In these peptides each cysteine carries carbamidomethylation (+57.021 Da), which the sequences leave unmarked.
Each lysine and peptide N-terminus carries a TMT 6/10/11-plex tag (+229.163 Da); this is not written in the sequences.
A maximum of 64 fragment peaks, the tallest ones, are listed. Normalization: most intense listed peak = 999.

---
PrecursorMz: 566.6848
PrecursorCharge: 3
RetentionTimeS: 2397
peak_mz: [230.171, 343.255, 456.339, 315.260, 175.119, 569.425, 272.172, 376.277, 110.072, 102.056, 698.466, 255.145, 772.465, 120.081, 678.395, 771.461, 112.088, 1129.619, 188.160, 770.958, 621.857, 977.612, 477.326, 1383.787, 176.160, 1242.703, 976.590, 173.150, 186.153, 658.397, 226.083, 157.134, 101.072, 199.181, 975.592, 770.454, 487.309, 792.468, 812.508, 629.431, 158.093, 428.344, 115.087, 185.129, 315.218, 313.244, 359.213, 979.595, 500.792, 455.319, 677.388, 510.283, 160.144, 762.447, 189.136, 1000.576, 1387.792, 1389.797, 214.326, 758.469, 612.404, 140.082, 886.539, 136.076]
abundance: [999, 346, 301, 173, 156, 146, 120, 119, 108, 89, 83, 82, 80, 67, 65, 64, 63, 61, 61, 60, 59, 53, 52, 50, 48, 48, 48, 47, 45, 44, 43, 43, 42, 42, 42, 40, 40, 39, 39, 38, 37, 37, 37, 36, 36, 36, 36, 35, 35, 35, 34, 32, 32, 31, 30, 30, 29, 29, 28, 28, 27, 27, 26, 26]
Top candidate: LIIENQEKPR, probability 0.99
Modified residues: only the fixed ones
Precursor mass error: +5.0 ppm
Matched intensity: 66%
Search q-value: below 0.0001
Organism: Mus musculus
Stretches of unproven order: none
Explained peaks: y1 = 175.119; y2 = 272.172; y3 = 629.431; y3++ = 315.218; y4 = 758.469; y5 = 886.539; y6 = 1000.576; y6++ = 500.792; y7 = 1129.619; y8 = 1242.703; y8++ = 621.857; y9++ = 678.395; b1 = 343.255; b2 = 456.339; b3 = 569.425; b4 = 698.466; b5 = 812.508; y1-NH3 = 158.093; y2-NH3 = 255.145; y3-NH3 = 612.404; a1 = 315.260; a2 = 428.344; internal-KP = 455.319; internal-EK = 487.309; immonium Q = 101.072; immonium E = 102.056; immonium R-NH3 = 112.088; intact tag = 230.171

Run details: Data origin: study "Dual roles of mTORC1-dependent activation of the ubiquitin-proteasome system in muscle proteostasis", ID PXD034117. Material from Mus musculus was analysed. Conditions of this sample: material: skeletal muscle. The peptides come from proteins digested with trypsin. Analysis was carried out on Q Exactive HF.